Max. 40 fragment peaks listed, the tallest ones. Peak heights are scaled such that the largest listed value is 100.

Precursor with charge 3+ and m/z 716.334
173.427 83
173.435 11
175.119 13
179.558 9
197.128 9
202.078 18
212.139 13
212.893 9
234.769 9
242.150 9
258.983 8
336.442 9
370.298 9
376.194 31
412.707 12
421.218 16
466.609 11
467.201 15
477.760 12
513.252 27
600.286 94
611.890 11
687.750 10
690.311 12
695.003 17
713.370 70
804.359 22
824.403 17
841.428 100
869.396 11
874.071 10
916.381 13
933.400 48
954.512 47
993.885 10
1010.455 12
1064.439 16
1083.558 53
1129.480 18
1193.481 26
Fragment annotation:
- y1+, 175.119
- b2-CH4SO+, 212.139
- internal-IQ, 242.150
- y3+, 376.194
- y7-NH3++, 412.707
- y7++, 421.218
- b8++, 467.201
- y8++, 477.760
- y4+, 513.252
- y5+, 600.286
- b6+, 690.311
- precursor-CH4SO+++, 695.003
- y6+, 713.370
- b7+, 804.359
- y7-NH3+, 824.403
- y7+, 841.428
- b8-CH4SO+, 869.396
- b8+, 933.400
- y8+, 954.512
- b9+, 1064.439
- y9+, 1083.558
- b10-CH4SO+, 1129.480
- b10+, 1193.481
Possible peptides:
- KM[Oxidation]EGDLNEMEIQLSHSNR - 0.99
Mods: oxidation on M2 | Theoretical neutral mass: 2145.9783 Da | Bond coverage: 11 of 17 | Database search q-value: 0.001 | Order not shown by the fragments: K1-L6, S16-N17

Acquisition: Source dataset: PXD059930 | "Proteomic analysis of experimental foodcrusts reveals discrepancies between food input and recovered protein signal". The proteins underwent trypsin digestion. MS2 spectra: HCD, acquired on Orbitrap Fusion.